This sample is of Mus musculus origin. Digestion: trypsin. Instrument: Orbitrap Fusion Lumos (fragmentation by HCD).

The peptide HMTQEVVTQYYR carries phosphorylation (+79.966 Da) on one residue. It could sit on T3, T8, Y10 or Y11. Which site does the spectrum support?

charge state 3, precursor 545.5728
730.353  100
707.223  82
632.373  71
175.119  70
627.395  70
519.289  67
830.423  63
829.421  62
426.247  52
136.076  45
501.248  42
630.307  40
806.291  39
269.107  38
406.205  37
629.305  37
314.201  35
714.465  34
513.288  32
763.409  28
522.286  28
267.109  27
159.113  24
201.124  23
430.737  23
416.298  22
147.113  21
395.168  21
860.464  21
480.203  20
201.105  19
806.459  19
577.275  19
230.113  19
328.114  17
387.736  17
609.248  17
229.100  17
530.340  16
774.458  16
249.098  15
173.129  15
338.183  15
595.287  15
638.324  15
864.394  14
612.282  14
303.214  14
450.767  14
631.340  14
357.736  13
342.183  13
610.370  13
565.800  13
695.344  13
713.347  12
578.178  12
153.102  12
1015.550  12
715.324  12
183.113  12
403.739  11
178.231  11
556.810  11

Fits T3, not T8: b5 at 707.223, y5 at 730.353 and y6 at 829.421. Supporting ion data: b5 at 707.223, y5 at 730.353 and y6 at 829.421. Fit: T3, not Y10. With the modification on T3 there is a fit to b5 at 707.223, y5 at 730.353 and y6 at 829.421; with it on Y11 there is not. The modification is on T3: HMT[Phospho]QEVVTQYYR.

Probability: 0.99
Ion assignments: {"136.076": "immonium Y", "175.119": "y1", "269.107": "b2", "338.183": "y2", "406.205": "y6-H2O^2", "480.203": "b4-H3PO4", "501.248": "y3", "578.178": "b4", "609.248": "b5-H3PO4", "612.282": "y4-NH3", "629.305": "y4", "707.223": "b5", "730.353": "y5", "806.291": "b6", "829.421": "y6", "830.423": "y6 isotope"}